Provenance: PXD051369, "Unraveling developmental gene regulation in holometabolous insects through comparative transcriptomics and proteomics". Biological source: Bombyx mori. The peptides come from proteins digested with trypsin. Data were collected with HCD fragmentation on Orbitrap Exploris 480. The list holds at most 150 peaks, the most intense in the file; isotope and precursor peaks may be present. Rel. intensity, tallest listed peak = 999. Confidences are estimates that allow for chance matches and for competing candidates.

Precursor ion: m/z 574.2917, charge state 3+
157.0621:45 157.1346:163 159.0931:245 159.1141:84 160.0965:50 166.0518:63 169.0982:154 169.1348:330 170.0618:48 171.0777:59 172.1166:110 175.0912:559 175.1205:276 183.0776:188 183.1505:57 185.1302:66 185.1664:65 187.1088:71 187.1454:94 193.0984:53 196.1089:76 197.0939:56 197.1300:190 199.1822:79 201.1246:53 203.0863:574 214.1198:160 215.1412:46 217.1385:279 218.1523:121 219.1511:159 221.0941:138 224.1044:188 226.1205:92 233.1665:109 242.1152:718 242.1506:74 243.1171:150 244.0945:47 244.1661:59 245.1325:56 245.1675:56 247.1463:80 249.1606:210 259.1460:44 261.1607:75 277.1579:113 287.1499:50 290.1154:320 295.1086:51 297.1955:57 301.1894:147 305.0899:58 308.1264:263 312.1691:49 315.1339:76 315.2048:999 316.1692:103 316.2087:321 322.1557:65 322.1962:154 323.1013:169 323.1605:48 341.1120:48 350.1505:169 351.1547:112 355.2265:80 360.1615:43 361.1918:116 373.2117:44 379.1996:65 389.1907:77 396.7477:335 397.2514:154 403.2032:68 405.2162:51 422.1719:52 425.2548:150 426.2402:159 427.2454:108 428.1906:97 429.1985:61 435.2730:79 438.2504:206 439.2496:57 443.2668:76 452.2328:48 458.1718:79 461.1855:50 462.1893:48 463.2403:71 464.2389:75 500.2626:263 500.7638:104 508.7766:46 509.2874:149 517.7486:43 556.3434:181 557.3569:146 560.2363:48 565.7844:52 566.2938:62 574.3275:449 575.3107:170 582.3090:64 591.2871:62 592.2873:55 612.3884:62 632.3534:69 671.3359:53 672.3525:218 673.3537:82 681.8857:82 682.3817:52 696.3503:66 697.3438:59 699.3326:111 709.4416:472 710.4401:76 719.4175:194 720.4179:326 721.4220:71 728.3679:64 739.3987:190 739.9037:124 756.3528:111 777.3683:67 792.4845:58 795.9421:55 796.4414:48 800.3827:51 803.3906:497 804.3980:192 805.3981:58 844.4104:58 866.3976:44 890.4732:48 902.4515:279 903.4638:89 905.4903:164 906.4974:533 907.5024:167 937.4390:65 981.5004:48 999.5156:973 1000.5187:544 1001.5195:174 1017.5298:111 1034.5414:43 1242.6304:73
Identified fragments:
mz,ion
244.1661,y2
301.1894,y3
438.2504,y4
509.2874,y5
672.3525,y6
803.3906,y7
902.4515,y8
999.5156,y9
500.2626,y9^2
1242.6304,y12
203.0863,b2
316.1692,b3
175.0912,a2
290.1154,internal YGS-H2O
308.1264,internal YGS
405.2162,internal AIYG
699.3326,internal PVMYAH
439.2496,y4 13C
500.7638,y9^2 13C
673.3537,y6 13C
804.3980,y7 13C
805.3981,y7 13C2
1000.5187,y9 13C
1001.5195,y9 13C2
Possible identities:
- MAIYGSVPVMYAHGPK (secure, 99%)
Mass error: +3.3 ppm | Explained intensity: 28% | Observed mass: 1719.853 Da | Stretches of unproven order: M1-A2, G5-V7, P15-K16